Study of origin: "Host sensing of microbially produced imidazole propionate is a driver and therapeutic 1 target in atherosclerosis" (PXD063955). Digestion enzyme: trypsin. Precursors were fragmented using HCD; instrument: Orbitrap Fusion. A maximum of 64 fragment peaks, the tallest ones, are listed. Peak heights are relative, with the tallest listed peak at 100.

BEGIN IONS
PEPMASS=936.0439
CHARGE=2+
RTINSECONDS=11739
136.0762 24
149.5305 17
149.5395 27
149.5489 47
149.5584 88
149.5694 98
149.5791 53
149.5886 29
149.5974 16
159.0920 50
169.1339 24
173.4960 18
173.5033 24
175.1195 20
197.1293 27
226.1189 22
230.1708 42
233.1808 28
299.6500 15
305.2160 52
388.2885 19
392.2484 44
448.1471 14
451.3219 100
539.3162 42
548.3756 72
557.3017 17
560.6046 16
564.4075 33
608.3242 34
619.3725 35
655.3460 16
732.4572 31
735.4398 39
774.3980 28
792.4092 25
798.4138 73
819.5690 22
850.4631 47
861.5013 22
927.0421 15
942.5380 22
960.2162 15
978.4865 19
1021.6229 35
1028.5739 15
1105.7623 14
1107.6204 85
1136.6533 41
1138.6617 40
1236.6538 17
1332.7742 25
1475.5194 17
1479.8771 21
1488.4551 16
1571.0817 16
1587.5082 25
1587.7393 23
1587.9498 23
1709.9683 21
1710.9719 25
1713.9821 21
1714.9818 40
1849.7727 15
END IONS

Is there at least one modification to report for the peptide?
Reportable modification: yes; a TMTpro tag on the N-terminus, deamidation on N5 and a TMTpro tag on K12.

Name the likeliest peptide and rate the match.
[TMTpro]-SFPVN[Deamidated]SDVGVLK[TMTpro]
Match probability: 0.99

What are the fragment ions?
305.2160: tag ion
392.2484: b_1
451.3219: y_1
539.3162: b_2
564.4075: y_2
735.4398: b_4
819.5690: y_5
850.4631: b_5
927.0421: parent-H2O++
1021.6229: y_7
1136.6533: y_8
1332.7742: y_10

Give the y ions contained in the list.
y1, y2, y5, y7, y8 and y10.